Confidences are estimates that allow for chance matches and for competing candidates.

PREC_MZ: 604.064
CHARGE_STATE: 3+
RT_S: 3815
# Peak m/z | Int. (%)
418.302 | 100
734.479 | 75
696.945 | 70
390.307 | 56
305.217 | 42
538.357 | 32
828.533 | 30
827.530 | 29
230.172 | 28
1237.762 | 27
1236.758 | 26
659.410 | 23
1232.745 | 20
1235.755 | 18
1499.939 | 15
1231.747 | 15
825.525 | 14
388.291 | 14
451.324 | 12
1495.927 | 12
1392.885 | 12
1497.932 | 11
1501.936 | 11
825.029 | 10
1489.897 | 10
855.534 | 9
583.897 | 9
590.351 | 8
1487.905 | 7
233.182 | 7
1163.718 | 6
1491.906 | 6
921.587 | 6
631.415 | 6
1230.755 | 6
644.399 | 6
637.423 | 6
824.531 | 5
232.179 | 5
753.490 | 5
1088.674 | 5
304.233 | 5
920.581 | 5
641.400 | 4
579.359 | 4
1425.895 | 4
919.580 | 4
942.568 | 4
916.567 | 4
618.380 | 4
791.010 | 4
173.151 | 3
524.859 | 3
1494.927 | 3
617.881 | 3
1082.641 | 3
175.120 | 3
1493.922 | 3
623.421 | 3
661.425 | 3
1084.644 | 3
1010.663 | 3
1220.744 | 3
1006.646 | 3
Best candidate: [TMTpro]-IPEK[TMTpro]PVSK[TMTpro]
Confidence in the match: 99%
Alternative assignments: nothing close
PTMs: a TMTpro tag on the N-terminus, a TMTpro tag on K4 and a TMTpro tag on K8; Elemental formula: C65[13C]21H147N13[15N]6O21; Calculated monoisotopic mass: 1809.1546 Da; Share of listed intensity explained: 51%; Source protein: CRK SH3-binding GNRP (Rapgef1, Q3UHC1); Taxon: Mus musculus; Observed mass: 1809.170 Da; Order not fixed by the main ion series: P2-E3
Marked peaks:
intact tag: 305.217
a1: 390.307
b1: 418.302
y1: 451.324
y2: 538.357
y5(2+): 583.897
y3: 637.423
internal-PEK[TMTpro]-H2O: 641.400
b3: 644.399
internal-PEK[TMTpro]: 659.410
y7(2+): 696.945
y4: 734.479
internal-PEK[TMTpro]PV: 855.534
internal-PEK[TMTpro]PVS: 942.568
y7: 1392.885

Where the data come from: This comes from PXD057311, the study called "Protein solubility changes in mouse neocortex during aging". organism=Mus musculus. Sample conditions: run type: fraction series; material: neocortex; fraction: basic pH fraction 20. Proteolysis: trypsin. Spectra from Orbitrap Exploris 480, fragmentation method HCD.